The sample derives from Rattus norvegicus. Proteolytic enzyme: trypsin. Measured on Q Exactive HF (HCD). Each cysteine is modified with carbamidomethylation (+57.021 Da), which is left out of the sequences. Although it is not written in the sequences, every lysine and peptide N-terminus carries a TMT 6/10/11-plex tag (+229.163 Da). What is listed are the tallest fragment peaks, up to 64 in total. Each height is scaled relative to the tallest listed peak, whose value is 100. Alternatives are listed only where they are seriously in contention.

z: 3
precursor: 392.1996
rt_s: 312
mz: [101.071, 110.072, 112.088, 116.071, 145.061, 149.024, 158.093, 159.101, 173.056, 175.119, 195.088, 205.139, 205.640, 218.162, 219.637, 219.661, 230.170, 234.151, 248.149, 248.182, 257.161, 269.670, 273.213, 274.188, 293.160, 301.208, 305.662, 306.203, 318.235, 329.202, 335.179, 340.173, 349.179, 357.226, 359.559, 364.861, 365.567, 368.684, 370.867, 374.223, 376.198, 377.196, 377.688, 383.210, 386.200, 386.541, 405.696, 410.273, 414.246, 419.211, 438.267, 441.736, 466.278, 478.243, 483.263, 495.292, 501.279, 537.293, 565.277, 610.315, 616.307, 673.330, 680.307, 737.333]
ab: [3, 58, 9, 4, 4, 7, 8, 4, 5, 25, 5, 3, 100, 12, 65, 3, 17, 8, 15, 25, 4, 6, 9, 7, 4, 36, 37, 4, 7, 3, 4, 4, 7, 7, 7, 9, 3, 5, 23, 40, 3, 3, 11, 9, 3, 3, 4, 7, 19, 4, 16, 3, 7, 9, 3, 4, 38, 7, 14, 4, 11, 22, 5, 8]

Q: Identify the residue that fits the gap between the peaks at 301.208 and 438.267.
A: The step is 137.059; histidine (H) has residue mass 137.059 and matches it.

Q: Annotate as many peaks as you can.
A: 175.119 [y1]; 274.188 [y2]; 478.243 [y4]; 565.277 [y5]; 680.307 [y6]; 737.333 [y7]; 301.208 [b1]; 438.267 [b2]; 219.637 [b2++]; 495.292 [b3]; 248.149 [b3++]; 610.315 [b4]; 305.662 [b4++]; 349.179 [b5++]; 377.688 [b6++]; 158.093 [y1-NH3]; 257.161 [y2-NH3]; 357.226 [y3-CH4SO]; 414.246 [y4-CH4SO]; 501.279 [y5-CH4SO]; 616.307 [y6-CH4SO]; 673.330 [y7-CH4SO]; 340.173 [b5-H2O++]; 368.684 [b6-H2O++]; 273.213 [a1]; 410.273 [a2]; 370.867 [p-CH4SO+++]; 386.200 [p-H2O+++]; 145.061 [internal-SG]; 173.056 [internal-GN[Deamidated]]; 195.088 [internal-HG]; 110.072 [Imm-H]; 112.088 [Imm-R-NH3]; 230.170 [tag ion]

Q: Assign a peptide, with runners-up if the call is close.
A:
#1 AHGN[Deamidated]SGM[Oxidation]VR [confident]

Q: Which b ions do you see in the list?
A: b1, b2, b3, b4, b5 and b6.